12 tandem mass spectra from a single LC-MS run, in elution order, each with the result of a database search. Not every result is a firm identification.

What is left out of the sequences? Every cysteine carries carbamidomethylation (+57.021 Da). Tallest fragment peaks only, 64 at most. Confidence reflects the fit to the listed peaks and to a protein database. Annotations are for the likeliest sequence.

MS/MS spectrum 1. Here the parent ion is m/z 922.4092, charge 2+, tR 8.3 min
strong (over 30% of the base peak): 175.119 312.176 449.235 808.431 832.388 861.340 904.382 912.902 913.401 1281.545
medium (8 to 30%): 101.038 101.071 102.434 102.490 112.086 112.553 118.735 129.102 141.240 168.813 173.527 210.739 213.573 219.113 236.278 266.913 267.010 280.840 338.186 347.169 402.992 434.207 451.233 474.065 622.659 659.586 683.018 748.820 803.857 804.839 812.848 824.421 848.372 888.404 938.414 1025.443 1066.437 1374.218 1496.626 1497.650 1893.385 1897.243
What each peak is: imm. Q 101.07, imm. R-NH3 112.09, y1 175.12, b2 219.11, y2 312.18, b3 347.17, b4 434.21, y3 449.24, y13 2+ 748.82, y14-H2O 2+ 803.86, y14 2+ 812.85, y15 2+ 848.37, p-H2O 2+ 912.90, p-NH3 2+ 913.40, y8 938.41, y11 1281.55, y13 1496.63
Candidate: FAQSQSQQEGSSEHHR selected as M+1 - near certain
Elemental formula: C74H111N27O29
Calculated monoisotopic mass: 1841.8041 Da

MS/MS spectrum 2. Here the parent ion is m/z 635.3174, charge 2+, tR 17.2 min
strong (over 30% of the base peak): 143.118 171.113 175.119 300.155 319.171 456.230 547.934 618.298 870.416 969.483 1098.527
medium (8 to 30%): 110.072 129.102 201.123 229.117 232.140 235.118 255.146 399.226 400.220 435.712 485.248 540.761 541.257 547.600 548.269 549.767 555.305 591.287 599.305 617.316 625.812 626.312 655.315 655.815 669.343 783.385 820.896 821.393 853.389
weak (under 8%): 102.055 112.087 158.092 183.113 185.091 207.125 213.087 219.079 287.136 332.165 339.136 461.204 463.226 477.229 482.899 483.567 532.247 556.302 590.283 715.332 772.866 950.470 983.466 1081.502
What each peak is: imm. E 102.06, imm. H 110.07, imm. R-NH3 112.09, a2 143.12, y1-NH3 158.09, b2 171.11, y1 175.12, internal VE-CO 201.12, internal VE 229.12, y2 232.14, b3 300.16, y3 319.17, b4 399.23, y8 2+ 435.71, y4 456.23, y9 2+ 485.25, y10-H2O 2+ 540.76, y10-NH3 2+ 541.26, y10 2+ 549.77, y5 555.31, y11 2+ 599.31, p-H2O 2+ 625.81, p-NH3 2+ 626.31, y6 669.34, y7 783.39, y8-NH3 853.39, y8 870.42, b9 950.47, y9 969.48, y10-NH3 1081.50, y10 1098.53
Candidate: AVEVSNNVHSGR selected as M+1 - very likely
Elemental formula: C51H85N19O19
Calculated monoisotopic mass: 1267.6269 Da

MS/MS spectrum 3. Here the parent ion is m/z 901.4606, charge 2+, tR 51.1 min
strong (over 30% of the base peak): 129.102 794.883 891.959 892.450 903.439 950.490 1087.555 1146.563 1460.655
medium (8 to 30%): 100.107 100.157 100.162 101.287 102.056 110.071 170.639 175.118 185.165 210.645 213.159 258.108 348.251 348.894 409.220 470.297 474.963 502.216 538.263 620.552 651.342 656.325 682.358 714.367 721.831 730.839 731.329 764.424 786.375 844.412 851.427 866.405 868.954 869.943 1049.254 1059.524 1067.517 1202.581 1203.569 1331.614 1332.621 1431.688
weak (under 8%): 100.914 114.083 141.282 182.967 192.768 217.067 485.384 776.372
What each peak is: imm. E 102.06, imm. H 110.07, y1 175.12, a2 185.17, b2 213.16, y3 409.22, b4 470.30, internal KEED 502.22, y4 538.26, y5 651.34, b6 714.37, y12-H2O 2+ 721.83, y12 2+ 730.84, y6 764.42, y13-NH3 2+ 786.38, y13 2+ 794.88, y14 2+ 844.41, b7 851.43, p-H2O 2+ 891.96, p-NH3 2+ 892.45, y8 950.49, y9 1087.56, y10 1202.58, y11 1331.61, y11 isotope 1332.62, y12 1460.66
Candidate: LVKEEDHGEILEYAR selected as M+1 - near certain
Elemental formula: C79H125N21O27
Calculated monoisotopic mass: 1799.9054 Da

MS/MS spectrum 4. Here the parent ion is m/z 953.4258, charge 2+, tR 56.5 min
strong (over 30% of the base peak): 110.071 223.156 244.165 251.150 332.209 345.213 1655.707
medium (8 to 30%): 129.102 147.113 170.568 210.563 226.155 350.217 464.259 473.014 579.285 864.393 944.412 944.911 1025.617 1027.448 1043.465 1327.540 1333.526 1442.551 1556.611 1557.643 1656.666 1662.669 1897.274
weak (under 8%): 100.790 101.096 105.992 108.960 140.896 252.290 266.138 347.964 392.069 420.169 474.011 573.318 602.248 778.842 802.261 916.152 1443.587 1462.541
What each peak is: imm. H 110.07, y1-H2O 129.10, y1 147.11, a2 223.16, y2-H2O 226.16, y2 244.17, b2 251.15, b3-H2O 332.21, y3 345.21, b3 350.22, b4 464.26, y5 573.32, b5 579.29, y7 864.39, p-H2O 2+ 944.41, p-NH3 2+ 944.91, y8 1027.45, y11 1327.54, b11 1333.53, y13 1556.61, y14 1655.71, b14 1662.67
Candidate: HLVNN[Deamidated]GNEYCMEVTPK - near certain
Elemental formula: C80H124N22O28S2
Calculated monoisotopic mass: 1904.8397 Da

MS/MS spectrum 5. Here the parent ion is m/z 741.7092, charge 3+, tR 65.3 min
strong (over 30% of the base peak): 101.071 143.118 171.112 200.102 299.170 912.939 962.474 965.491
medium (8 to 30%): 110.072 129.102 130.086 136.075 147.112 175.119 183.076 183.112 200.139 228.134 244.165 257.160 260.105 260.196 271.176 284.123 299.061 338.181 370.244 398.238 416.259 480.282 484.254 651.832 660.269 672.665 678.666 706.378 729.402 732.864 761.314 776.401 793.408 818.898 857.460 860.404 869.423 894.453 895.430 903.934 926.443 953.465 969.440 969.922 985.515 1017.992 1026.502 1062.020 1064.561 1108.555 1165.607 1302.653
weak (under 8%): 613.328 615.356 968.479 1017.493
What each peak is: imm. Q 101.07, imm. H 110.07, y1-H2O 129.10, y1-NH3 130.09, imm. Y 136.08, a2 143.12, y1 147.11, b2 171.11, internal AQ 200.10, internal QV-CO 200.14, internal QV 228.13, y2 260.20, a3 271.18, internal PEG 284.12, b3 299.17, internal HTV 338.18, a4 370.24, b4 398.24, y4 480.28, y12 2+ 651.83, y6 706.38, y7 793.41, y15 2+ 818.90, y16 2+ 869.42, y8 894.45, y17-H2O 2+ 903.93, y17 2+ 912.94, y18-H2O 2+ 953.47, y18 2+ 962.47, y9 965.49, y19-H2O 2+ 1017.49, y19-NH3 2+ 1017.99, y19 2+ 1026.50, y20 2+ 1062.02, y10 1064.56, y11 1165.61, y12 1302.65
Candidate: VAQVSTGNYHTVATSPEGYLK selected as M+1 - near certain
Elemental formula: C98H152N26O33
Calculated monoisotopic mass: 2221.1015 Da

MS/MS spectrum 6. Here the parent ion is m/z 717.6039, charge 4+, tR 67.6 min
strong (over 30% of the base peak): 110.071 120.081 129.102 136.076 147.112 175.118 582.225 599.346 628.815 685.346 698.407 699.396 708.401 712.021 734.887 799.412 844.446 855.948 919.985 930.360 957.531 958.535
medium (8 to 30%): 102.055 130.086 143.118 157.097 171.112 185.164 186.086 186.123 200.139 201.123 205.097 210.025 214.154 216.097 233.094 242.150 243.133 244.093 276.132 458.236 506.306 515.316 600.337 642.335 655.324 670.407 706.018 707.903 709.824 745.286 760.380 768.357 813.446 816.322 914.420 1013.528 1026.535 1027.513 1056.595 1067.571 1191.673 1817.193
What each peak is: imm. E 102.06, imm. H 110.07, y1-H2O 129.10, y1-NH3 130.09, imm. Y 136.08, y1 147.11, internal GAI 242.15, b5 582.23, y11 2+ 628.82, y12 2+ 685.35, y13 2+ 734.89, b6 745.29, y7 760.38, y14 2+ 799.41, b7 816.32, y15 2+ 855.95, y17 2+ 919.99, b8 930.36, y9 1013.53, y19 2+ 1026.54
Candidate: HTN[Deamidated]NNYANVGAIEVINEPRPQTSAEK - long shot; HTNN[Deamidated]NYANVGAIEVINEPRPQTSAEK - long shot; HTNNN[Deamidated]YANVGAIEVINEPRPQTSAEK - long shot

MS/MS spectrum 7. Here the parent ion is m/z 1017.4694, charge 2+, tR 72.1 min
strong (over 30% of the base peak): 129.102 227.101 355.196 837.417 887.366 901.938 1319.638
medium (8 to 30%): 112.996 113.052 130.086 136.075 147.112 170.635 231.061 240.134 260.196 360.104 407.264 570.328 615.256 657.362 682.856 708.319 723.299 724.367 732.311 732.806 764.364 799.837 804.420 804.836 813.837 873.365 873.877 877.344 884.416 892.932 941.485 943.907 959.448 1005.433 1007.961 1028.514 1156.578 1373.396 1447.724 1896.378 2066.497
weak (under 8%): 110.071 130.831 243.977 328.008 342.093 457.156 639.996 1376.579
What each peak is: imm. H 110.07, y1-H2O 129.10, y1-NH3 130.09, imm. Y 136.08, y1 147.11, internal EP 227.10, b2 231.06, y2 260.20, b3-H2O 342.09, internal PEK 355.20, b3 360.10, y3 407.26, b4 457.16, y4 570.33, b10 2+ 615.26, y5 657.36, b12-H2O 2+ 723.30, y11 2+ 724.37, b12 2+ 732.31, b12 2+ isotope 732.81, y6 804.42, b13-H2O 2+ 804.84, b13 2+ 813.84, y13 2+ 837.42, b7 877.34, b14 2+ 887.37, y14-H2O 2+ 892.93, y14 2+ 901.94, y7 941.49, b15 2+ 943.91, y15 2+ 959.45, p-H2O 2+ 1007.96, y8 1028.51, y9 1156.58, y10 1319.64, b11 1376.58, y11 1447.72
Candidate: DDEPEKYQSHFSYFIK selected as M+1 - near certain
Elemental formula: C94H129N21O30
Calculated monoisotopic mass: 2031.9214 Da

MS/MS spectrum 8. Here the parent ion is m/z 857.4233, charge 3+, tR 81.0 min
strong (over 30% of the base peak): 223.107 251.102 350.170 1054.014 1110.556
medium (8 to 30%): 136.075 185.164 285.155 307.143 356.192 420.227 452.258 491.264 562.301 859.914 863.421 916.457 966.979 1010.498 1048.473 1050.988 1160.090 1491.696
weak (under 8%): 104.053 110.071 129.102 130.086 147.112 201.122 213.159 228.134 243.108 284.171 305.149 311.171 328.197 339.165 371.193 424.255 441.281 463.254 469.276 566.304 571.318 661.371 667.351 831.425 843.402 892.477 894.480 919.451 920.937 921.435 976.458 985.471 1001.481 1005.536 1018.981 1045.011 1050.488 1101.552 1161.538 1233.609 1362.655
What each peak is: y1-H2O 129.10, y1-NH3 130.09, imm. Y 136.08, y1 147.11, internal VL-CO 185.16, internal LS 201.12, internal VL 213.16, a2 223.11, internal LN 228.13, b2 251.10, y2 307.14, b3 350.17, internal EVAA 371.19, y3 420.23, b4 463.25, y4 491.26, y5 562.30, y6 661.37, y15 2+ 859.91, y16 2+ 916.46, y8 919.45, y17 2+ 966.98, y18 2+ 1010.50, y19-H2O 2+ 1045.01, y19 2+ 1054.01, y20-H2O 2+ 1101.55, y20 2+ 1110.56, y21 2+ 1160.09, y11 1233.61, y12 1362.66, y13 1491.70
Candidate: SYVLSSTLNIEEGKEEEVAALCK selected as M+1 - very likely
Elemental formula: C110H181N27O41S
Calculated monoisotopic mass: 2568.2629 Da

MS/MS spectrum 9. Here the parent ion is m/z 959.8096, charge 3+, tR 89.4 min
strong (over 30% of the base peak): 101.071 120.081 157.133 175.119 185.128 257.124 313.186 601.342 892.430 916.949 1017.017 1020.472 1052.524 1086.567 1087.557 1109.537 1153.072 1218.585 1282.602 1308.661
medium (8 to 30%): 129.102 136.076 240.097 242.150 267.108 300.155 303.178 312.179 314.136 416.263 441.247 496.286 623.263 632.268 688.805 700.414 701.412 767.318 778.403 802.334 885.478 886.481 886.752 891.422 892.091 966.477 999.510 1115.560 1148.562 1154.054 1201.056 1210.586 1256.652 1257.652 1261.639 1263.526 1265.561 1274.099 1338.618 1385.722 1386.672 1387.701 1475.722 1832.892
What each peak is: imm. Q 101.07, a2 157.13, y1 175.12, b2 185.13, internal LQ 242.15, internal QQ 257.12, b3 313.19, b4 441.25, y7 891.42, y7 isotope 892.43, y15 2+ 916.95, y16 2+ 966.48, y17 2+ 1017.02, y8 1020.47, y18 2+ 1052.52, y19 2+ 1109.54, y9 1148.56, y20 2+ 1153.07, y21 2+ 1218.59, y10 1261.64, y22-NH3 2+ 1274.10, y22 2+ 1282.60, y12 1475.72, y15 1832.89
Candidate: ALQQMSNATVIDEDVLKECLNEISR selected as M+1 - near certain
Elemental formula: C119H202N34O44S2
Calculated monoisotopic mass: 2875.4056 Da

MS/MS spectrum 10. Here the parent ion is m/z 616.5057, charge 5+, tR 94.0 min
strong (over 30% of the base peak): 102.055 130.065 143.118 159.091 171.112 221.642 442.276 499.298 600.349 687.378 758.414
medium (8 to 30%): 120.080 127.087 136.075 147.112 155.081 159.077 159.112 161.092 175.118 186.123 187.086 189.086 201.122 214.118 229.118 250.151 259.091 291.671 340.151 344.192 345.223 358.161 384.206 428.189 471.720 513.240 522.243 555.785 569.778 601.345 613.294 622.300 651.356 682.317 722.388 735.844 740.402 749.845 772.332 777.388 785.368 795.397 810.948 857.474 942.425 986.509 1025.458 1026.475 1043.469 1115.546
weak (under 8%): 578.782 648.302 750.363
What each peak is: imm. E 102.06, internal GP-CO 127.09, a2 143.12, internal GP 155.08, internal AS 159.08, imm. W 159.09, internal TS-CO 161.09, b2 171.11, y1 175.12, internal TS 189.09, internal LS 201.12, y4 2+ 221.64, internal VE 229.12, y5 2+ 250.15, internal EE 259.09, y6-H2O 2+ 291.67, internal VEE-H2O 340.15, y7 2+ 344.19, y3 345.22, internal VEE 358.16, y4 442.28, b9 2+ 471.72, y5 499.30, b10-H2O 2+ 513.24, b10 2+ 522.24, b11-H2O 2+ 569.78, b11 2+ 578.78, y6 600.35, b12-H2O 2+ 613.29, b12 2+ 622.30, b7 682.32, y7 687.38, y8-H2O 740.40, b14-H2O 2+ 749.85, y8 758.41, b8-H2O 777.39, b15-H2O 2+ 785.37, b8 795.40, y9 857.47, b9 942.43, b10-H2O 1025.46, b10 1043.47
Candidate: AVASHDTIM[Oxidation]TLSSWATSSVEEVASTGPGIR selected as M+2 - near certain
Elemental formula: C130H210N36O48S
Calculated monoisotopic mass: 3075.4819 Da

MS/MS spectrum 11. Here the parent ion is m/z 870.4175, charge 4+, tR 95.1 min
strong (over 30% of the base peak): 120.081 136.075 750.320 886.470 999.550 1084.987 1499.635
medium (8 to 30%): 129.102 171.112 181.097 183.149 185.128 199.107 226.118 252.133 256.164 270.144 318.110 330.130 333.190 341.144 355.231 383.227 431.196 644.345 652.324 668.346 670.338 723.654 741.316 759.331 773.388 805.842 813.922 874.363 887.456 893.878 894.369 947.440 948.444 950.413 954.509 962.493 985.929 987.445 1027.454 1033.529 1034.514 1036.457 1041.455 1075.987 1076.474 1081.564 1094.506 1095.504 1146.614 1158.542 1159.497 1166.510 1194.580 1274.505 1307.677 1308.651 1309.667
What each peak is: imm. F 120.08, y1-H2O 129.10, imm. Y 136.08, internal IG 171.11, internal PT-H2O 181.10, b2 185.13, internal PT 199.11, internal PQ 226.12, internal PTA-H2O 252.13, b3 256.16, internal PTA 270.14, y2 333.19, internal PQD 341.14, internal PTAI 383.23, b7 644.35, y20 3+ 723.65, y13-H2O 2+ 741.32, y13 2+ 750.32, y6 759.33, b8 773.39, y14-H2O 2+ 805.84, y7 874.36, b9 886.47, y16 2+ 893.88, y17 2+ 950.41, y18 2+ 985.93, y8 987.45, b10 999.55, y19-H2O 2+ 1027.45, y19 2+ 1036.46, y20-H2O 2+ 1075.99, y20-NH3 2+ 1076.47, y20 2+ 1084.99, b11 1146.61, y10 1159.50, y21 2+ 1166.51, y11 1274.51, b12 1309.67, y13 1499.64
Candidate: ALALM[Oxidation]GAELLFYPTAIGTEPQDGDLDSSDHWK selected as M+1 - near certain
Elemental formula: C155H233N37O52S
Calculated monoisotopic mass: 3476.6446 Da

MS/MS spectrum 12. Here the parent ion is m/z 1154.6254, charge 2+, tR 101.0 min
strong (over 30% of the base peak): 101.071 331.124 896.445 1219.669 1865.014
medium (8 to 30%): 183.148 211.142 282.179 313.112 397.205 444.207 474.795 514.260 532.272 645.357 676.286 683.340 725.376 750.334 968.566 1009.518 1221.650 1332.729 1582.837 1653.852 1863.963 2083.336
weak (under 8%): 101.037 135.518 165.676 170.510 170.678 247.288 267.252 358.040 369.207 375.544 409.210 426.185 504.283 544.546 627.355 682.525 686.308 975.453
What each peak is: imm. Q 101.07, internal LP-CO 183.15, internal LP 211.14, internal PLA 282.18, b3-H2O 313.11, b3 331.12, y3 409.21, b4 444.21, internal PLASY 532.27, internal PLASYL 645.36, y5 686.31, b7 725.38, y7 896.45, y8 1009.52, y10 1219.67, y11 1332.73, y13 1582.84, y14 1653.85
Candidate: DSQLPLASYLPLLPLNYFDK selected as M+1 - very likely
Elemental formula: C110H167N23O31
Calculated monoisotopic mass: 2306.2198 Da

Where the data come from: Taxonomy: Marchantia polymorpha. Recorded for this sample: run type: fraction series; material: thallus with rhizoids; pooled conditions: Tak-1, Tak-2, Mpfer-1, Mpmri-1; extract: strong cation exchange fractionation; fraction: SCX fraction 8. Protease for the digest: trypsin. Setup: Q Exactive Plus, HCD.